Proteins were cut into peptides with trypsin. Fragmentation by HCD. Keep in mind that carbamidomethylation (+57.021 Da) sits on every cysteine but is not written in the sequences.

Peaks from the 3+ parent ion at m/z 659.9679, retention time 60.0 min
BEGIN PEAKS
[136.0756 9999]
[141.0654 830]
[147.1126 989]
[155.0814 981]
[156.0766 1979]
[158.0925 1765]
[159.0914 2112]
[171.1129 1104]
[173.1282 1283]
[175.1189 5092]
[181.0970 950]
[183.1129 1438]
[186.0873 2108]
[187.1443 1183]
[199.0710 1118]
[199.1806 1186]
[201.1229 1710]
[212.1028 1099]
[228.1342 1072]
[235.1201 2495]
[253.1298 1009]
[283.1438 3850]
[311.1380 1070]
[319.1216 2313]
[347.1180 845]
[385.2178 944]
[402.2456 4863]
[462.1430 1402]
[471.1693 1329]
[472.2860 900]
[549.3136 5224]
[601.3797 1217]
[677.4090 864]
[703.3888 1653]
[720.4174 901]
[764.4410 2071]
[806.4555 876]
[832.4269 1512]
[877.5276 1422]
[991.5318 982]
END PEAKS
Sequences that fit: unknown